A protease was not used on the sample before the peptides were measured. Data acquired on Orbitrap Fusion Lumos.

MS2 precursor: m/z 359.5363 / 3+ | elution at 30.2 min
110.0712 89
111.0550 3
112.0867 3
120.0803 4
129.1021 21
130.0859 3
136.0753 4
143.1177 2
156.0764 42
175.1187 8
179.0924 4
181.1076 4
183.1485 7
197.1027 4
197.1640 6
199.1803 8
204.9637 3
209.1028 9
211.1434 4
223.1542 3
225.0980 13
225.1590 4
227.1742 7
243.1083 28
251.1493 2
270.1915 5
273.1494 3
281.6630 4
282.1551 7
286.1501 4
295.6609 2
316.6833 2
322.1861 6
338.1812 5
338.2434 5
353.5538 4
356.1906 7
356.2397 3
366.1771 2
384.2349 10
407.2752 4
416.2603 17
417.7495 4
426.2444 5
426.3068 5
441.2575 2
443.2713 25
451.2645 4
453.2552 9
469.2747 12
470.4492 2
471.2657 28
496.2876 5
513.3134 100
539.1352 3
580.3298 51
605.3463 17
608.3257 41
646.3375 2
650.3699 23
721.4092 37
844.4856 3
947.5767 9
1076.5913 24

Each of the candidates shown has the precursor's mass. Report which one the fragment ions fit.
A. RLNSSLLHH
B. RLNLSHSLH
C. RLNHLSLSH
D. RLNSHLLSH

D, i.e. RLNSHLLSH.

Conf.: 0.99
Ion assignments: 156.0764 -> y1 | 243.1083 -> y2 | 356.1906 -> y3 | 469.2747 -> y4 | 270.1915 -> b2 | 384.2349 -> b3 | 471.2657 -> b4 | 608.3257 -> b5 | 721.4092 -> b6 | 417.7495 -> b7^2+ | 225.0980 -> y2-18 | 338.1812 -> y3-18 | 451.2645 -> y4-18 | 453.2552 -> b4-18 | 295.6609 -> b5-18^2+ | 356.2397 -> a3 | 443.2713 -> a4 | 580.3298 -> a5 | 1076.5913 -> prec | 199.1803 -> int. LL-28 | 223.1542 -> int. HL-28 | 227.1742 -> int. LL | 251.1493 -> int. HL | 110.0712 -> imm H | 112.0867 -> imm R-17